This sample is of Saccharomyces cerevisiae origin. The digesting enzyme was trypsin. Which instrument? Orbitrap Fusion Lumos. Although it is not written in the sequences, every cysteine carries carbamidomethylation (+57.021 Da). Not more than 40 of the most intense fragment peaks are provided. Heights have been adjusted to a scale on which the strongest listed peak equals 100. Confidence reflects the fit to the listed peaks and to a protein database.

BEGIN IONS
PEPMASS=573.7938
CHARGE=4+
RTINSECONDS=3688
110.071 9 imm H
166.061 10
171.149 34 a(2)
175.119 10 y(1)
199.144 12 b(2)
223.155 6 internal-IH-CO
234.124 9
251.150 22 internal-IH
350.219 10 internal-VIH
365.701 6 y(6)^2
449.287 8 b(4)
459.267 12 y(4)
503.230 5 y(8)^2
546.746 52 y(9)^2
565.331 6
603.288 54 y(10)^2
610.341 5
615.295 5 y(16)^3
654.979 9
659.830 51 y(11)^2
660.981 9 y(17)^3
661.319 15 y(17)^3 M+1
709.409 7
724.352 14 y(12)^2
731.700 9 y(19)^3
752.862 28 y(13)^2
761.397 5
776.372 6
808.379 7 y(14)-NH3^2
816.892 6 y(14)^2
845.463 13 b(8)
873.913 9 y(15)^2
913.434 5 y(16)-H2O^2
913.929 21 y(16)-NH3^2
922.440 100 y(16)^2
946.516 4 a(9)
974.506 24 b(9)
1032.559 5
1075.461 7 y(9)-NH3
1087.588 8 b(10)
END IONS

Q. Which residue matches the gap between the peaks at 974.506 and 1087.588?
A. The separation is 113.082, consistent with leucine or isoleucine (L/I) at residue mass 113.084.

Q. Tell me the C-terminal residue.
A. Arginine (R).

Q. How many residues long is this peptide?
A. Residue count: 20.

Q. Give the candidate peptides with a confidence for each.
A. VVIHPNQGELISCDRDGNIR (confidence 99%)

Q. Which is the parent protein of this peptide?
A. Target of rapamycin complex subunit LST8 (LST8, P41318), residues 122 to 141.

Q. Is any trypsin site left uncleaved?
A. The peptide has 1, after R15.

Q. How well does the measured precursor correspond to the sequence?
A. +0.9 ppm, based on a calculated m/z of 573.7933.